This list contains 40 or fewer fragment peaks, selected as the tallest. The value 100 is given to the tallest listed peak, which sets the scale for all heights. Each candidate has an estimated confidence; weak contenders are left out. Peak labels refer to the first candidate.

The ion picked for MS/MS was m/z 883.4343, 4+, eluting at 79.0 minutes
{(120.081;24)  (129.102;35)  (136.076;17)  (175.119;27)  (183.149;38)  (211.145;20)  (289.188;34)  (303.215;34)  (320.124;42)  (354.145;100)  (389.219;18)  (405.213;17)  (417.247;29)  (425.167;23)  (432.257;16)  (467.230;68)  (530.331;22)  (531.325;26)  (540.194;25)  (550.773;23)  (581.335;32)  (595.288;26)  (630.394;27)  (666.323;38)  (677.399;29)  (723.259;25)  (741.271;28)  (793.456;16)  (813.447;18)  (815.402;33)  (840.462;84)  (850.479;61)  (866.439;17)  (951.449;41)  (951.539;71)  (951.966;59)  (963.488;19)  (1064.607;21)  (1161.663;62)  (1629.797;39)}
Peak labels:
  175.119 y1
  303.215 y2
  432.257 y3
  531.325 y4
  630.394 y5
  793.456 y6
  850.479 y7
  1064.607 y9
  1161.663 y10
  581.335 y10++
  320.124 b3
  963.488 b9
  550.773 b10++
  405.213 b11+++
  1629.797 b14
  815.402 b14++
  183.149 internal PL-CO
  211.145 internal PL
  425.167 internal PPDD
  540.194 internal PPDDD
  120.081 imm. F
  136.076 imm. Y
Plausible peptides:
1. FGDITKDSVHLTWEPPDDDGGSPLTGYVVEKR | 90%
Modified residues: none
Formula: C157H236N40O53
Theoretical neutral mass: 3529.7001 Da
Backbone bonds with an ion: 14 of 31
Taxon: Homo sapiens
Residues the ladder does not order: F1-D3, I4-V9, T12-E14, P15-S22, L24-T25

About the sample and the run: This one is from Homo sapiens. Recorded for this sample: clinical group: histologically normal; time: fetal; material: heart; extract: basic reversed-phase peptide fractionation; method: basic reversed-phase fractionation, LTQ Orbitrap Elite; fraction: 08. Protein cleavage by trypsin. Fragmentation type: HCD.